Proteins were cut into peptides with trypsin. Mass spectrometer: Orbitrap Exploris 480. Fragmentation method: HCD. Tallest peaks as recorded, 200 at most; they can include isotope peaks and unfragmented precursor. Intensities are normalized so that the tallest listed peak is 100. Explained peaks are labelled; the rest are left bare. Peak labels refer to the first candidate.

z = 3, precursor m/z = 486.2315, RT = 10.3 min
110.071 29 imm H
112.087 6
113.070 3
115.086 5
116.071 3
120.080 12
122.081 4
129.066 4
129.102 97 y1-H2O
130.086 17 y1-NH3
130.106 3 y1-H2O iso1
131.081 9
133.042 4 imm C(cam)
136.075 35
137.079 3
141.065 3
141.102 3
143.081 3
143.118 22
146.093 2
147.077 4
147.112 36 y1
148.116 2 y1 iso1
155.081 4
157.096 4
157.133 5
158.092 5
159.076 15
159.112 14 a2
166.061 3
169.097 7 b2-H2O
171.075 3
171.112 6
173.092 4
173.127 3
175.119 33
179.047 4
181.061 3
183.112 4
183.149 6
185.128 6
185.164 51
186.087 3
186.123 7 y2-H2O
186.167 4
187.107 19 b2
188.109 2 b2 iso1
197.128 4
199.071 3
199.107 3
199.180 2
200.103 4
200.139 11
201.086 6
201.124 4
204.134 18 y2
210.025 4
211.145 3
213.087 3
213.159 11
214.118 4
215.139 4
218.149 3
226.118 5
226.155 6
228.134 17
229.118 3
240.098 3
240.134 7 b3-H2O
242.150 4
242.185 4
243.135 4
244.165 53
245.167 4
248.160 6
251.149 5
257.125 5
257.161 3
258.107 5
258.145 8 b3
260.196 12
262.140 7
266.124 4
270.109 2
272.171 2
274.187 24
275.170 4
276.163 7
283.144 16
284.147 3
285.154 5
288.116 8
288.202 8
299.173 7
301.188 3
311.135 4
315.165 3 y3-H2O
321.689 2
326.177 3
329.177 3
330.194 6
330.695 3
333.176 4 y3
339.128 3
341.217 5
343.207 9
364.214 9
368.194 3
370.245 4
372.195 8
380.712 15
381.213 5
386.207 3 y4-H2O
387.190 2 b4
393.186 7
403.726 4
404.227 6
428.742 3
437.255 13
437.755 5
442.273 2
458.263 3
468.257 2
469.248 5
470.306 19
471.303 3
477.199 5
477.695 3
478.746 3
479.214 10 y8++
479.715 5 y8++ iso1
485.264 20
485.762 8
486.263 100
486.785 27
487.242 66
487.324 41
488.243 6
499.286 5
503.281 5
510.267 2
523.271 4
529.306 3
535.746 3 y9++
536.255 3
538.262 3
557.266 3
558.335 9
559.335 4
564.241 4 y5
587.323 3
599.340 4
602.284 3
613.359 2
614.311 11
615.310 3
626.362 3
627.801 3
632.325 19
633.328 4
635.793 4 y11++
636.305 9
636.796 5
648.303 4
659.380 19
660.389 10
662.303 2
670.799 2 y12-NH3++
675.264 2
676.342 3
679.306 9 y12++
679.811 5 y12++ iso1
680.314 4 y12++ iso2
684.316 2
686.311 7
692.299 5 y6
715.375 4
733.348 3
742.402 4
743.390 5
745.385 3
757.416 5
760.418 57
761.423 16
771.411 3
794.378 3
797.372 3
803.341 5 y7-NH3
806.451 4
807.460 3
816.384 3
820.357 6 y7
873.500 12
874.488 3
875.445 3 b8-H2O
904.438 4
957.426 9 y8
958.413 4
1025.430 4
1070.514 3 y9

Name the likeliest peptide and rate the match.
VSAELHQQC[Carbamidomethyl]AEGK (prob. 99%)

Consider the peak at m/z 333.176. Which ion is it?
Peak at m/z 333.176, assigned y3: the last 3 residues (EGK), charge 1+.

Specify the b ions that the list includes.
b2, b3 and b4.

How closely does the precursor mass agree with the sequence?
Computed m/z 486.2332, giving -3.4 ppm error.

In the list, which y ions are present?
y1, y2, y3, y5, y6, y7, y8, y9, y11 and y12.